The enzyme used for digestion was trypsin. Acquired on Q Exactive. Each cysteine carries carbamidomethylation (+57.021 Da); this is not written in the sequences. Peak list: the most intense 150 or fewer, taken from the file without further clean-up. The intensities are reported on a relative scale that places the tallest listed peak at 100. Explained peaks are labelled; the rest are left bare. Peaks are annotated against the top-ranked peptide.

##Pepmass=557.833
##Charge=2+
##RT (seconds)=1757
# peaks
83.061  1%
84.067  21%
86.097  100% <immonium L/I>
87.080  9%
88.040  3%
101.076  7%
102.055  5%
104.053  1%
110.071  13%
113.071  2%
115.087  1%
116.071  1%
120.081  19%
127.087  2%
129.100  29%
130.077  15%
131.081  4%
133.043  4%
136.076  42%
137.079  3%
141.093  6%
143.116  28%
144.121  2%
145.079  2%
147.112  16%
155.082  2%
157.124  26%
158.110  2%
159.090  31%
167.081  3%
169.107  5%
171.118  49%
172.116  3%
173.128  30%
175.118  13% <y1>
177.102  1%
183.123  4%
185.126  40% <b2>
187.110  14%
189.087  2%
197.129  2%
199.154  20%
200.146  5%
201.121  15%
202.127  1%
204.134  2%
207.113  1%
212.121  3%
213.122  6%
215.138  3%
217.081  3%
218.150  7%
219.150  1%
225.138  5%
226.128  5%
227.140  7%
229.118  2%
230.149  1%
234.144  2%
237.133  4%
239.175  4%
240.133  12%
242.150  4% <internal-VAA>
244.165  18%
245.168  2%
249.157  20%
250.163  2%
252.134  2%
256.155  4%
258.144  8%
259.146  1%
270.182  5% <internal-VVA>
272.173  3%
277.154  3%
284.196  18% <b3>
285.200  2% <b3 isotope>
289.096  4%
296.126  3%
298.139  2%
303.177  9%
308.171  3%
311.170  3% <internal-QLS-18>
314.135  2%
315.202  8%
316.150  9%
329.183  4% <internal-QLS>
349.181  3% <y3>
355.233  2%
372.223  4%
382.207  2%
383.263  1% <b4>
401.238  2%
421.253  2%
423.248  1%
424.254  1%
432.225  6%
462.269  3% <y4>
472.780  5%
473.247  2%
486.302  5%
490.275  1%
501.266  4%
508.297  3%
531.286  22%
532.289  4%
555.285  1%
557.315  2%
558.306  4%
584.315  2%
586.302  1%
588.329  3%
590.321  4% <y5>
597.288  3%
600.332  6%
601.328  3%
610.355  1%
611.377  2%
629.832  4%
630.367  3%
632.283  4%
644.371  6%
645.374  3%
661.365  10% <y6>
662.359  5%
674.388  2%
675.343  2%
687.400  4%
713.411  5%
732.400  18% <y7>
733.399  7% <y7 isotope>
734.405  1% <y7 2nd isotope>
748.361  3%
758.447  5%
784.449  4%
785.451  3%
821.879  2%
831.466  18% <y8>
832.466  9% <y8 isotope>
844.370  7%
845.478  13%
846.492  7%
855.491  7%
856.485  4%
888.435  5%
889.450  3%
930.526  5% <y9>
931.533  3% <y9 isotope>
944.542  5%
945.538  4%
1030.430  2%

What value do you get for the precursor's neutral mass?
It comes to 1113.651 Da, via (m/z − 1.00728) × 2.

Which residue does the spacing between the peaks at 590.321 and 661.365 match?
It works out to 71.044, which fits alanine (A) (residue mass 71.037).

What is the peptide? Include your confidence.
* ALVVAAQLSSR 0.99
Probable co-eluting peptide: ASTKEDPDWLVEQR (3+), giving 303.177: y2, 531.286: y4, 632.283: b6, 644.371: y5, 844.370: b8